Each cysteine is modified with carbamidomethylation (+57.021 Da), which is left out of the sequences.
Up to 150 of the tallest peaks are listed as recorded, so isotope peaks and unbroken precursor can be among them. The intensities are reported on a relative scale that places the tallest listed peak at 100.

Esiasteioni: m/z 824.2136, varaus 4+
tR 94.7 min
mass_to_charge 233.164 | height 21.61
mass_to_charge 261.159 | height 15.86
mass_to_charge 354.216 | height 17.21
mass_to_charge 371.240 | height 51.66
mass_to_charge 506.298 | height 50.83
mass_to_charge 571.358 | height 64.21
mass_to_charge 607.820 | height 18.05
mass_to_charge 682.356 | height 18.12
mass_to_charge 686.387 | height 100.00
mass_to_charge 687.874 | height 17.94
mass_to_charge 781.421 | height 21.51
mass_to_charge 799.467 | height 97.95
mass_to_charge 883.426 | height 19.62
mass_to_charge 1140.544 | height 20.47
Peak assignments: [(371.240, "y3"), (571.358, "y5"), (686.387, "y6"), (799.467, "y7"), (261.159, "b2"), (354.216, "y3-NH3"), (233.164, "a2")]
Suggested sequence: FLLNQQICPVLYHAGTVLLNSLLDTVPVR, 60%; alternatively other, 40%
Observed mass: 3292.825 Da

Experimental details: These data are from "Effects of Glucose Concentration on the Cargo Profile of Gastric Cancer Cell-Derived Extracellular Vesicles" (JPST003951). The sample derives from Mus musculus. Digestion of the proteins employed trypsin. Acquisition was done on Q Exactive.